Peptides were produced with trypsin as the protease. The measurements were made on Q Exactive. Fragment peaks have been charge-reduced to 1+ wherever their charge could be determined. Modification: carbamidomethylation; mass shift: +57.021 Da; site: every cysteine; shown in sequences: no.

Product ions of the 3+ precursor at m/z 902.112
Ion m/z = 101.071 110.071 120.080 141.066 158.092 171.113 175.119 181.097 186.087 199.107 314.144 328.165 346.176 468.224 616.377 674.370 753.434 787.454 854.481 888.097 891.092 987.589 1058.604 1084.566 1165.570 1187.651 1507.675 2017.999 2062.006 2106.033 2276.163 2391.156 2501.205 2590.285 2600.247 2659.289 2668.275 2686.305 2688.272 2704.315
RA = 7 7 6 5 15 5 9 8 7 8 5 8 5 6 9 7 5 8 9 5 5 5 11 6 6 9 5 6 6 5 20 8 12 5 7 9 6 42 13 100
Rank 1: NAQDGISLIQTAEGALTETHSILQR plus a calcium ion in place of two protons (+37.947 Da), site not determined
Conf.: 40%
Not ruled out: something else (prob. 60%)
Precursor neutral mass: 2703.314 Da
Annotation:
m/z 175.119: y1+
m/z 616.377: y5+
m/z 753.434: y6+
m/z 854.481: y7+
m/z 1084.566: y9+
m/z 2106.033: y19+
m/z 2276.163: y21+
m/z 2391.156: y22+
m/z 2590.285: y24+
m/z 186.087: b2+
m/z 314.144: b3+
m/z 1507.675: b15+
m/z 2501.205: y23-H2O+
m/z 158.092: a2+
m/z 2704.315: precursor+
m/z 101.071: imm Q
m/z 110.071: imm H